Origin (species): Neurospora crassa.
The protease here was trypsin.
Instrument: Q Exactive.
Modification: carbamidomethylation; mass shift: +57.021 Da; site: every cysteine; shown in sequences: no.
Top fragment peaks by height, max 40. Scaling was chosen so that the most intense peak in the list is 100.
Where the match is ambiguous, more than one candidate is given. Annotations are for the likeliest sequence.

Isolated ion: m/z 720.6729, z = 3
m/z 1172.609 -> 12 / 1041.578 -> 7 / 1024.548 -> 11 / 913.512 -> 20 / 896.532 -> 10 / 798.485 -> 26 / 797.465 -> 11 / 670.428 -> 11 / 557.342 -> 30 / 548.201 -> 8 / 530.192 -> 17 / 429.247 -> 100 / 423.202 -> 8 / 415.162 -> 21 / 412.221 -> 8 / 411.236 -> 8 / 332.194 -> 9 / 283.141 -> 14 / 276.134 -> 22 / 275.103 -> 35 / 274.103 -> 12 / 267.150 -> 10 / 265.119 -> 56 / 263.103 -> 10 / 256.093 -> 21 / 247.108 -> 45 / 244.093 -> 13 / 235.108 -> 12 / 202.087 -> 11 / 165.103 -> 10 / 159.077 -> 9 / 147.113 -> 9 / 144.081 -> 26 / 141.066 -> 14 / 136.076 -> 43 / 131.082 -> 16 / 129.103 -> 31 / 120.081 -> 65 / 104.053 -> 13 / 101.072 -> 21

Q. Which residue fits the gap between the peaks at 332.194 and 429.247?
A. The match is proline (P): gap 97.053, residue mass 97.053.

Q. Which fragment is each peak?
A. 101.07 immonium Q; 104.05 immonium M; 120.08 immonium F; 129.10 y1-H2O+; 131.08 internal GT-CO; 136.08 immonium Y; 141.07 internal GT-H2O; 147.11 y1+; 159.08 internal GT; 235.11 internal DF-CO; 244.09 internal QD; 256.09 internal GTD-H2O; 263.10 internal DF; 265.12 a2+; 274.10 internal GTD; 275.10 b2-H2O+; 276.13 internal FQ; 283.14 internal PGQ; 332.19 y3+; 411.24 y4-H2O+; 412.22 y4-NH3+; 423.20 internal FFQ; 429.25 y4+; 548.20 b5-H2O+; 557.34 y5+; 670.43 y6+; 798.49 y8+; 913.51 y9+; 1024.55 y10-NH3+; 1041.58 y10+; 1172.61 y11+

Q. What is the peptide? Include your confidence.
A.
  EYGTDFFQMQDGAIKPGQK (confidence 99%)

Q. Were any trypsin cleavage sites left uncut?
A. None were missed.

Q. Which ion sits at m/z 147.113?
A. m/z 147.113 is labelled y1+, which refers to the last residue (K), charge 1+.

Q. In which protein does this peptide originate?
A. adenine phosphoribosyltransferase (NCU02090, Q7SCM0), residues 149 to 167.

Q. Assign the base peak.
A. m/z 429.247 is identified as y4+, representing the last 4 residues (PGQK), charge 1+.